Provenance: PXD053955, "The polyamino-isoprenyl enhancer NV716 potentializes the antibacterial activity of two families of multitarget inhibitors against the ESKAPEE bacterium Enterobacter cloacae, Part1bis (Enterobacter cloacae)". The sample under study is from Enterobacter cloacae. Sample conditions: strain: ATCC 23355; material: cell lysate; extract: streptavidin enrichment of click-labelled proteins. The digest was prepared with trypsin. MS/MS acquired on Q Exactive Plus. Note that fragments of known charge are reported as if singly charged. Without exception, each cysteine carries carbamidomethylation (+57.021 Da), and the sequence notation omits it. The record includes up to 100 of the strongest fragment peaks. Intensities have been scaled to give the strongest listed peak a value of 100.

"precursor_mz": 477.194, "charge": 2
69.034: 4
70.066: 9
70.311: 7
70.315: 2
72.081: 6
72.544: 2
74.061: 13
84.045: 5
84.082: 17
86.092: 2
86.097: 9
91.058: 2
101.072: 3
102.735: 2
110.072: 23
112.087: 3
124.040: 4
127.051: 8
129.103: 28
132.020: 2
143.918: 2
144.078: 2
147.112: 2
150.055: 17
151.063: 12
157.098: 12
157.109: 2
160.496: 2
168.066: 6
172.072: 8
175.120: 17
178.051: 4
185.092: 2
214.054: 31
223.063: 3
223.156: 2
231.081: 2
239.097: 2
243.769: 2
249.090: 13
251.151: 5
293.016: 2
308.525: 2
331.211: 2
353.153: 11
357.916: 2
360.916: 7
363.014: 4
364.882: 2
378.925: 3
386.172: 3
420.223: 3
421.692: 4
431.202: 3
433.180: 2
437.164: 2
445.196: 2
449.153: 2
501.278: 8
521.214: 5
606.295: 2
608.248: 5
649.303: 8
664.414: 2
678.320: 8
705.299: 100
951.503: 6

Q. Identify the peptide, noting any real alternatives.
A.
- TM[+15.9949]PSGCER | 98%

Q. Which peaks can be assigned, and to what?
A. P immonium 70.066, a1 74.061, E-H2O immonium 84.045, R-NH3 immonium 112.087, y1-H2O 157.109, y1 175.120, b2-CH4SO 185.092, b2-H2O 231.081, b2 249.090, y6(2+) 353.153, b4 433.180, precursor-CH4SO(2+) 445.196, y4 521.214, y5 608.248, y6 705.299

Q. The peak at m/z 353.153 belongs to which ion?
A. The ion y6(2+) gives the peak at m/z 353.153; it corresponds to the last 6 residues (PSGCER), charge 2+.

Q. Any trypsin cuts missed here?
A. No, none.

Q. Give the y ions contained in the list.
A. y1, y4, y5 and y6.